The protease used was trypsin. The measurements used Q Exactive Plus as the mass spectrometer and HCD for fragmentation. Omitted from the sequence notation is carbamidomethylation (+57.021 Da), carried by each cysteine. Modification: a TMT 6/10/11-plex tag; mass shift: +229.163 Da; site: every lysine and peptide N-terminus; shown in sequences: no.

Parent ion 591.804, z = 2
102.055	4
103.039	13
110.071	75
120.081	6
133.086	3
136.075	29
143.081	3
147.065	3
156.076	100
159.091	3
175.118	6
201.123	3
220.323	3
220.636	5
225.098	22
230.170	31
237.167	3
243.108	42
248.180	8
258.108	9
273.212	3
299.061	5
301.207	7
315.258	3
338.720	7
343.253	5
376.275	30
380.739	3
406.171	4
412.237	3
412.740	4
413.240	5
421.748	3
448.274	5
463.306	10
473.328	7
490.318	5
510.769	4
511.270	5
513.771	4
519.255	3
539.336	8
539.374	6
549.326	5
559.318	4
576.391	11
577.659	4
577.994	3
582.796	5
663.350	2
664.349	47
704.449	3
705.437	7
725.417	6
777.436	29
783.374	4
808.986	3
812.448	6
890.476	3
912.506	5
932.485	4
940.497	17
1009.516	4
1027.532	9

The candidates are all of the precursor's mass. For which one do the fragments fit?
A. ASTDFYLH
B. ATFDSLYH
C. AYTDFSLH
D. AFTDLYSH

Choice D (AFTDLYSH).

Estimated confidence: very high
Peak assignments: 110.071 Imm-H, 120.081 Imm-F, 136.075 Imm-Y, 156.076 y1, 225.098 y2-H2O, 230.170 intact tag, 243.108 y2, 273.212 a1, 301.207 b1, 406.171 y3, 448.274 b2, 519.255 y4, 549.326 b3, 582.796 precursor-H2O(2+), 664.349 b4, 777.436 b5, 912.506 a6, 940.497 b6, 1009.516 b7-H2O, 1027.532 b7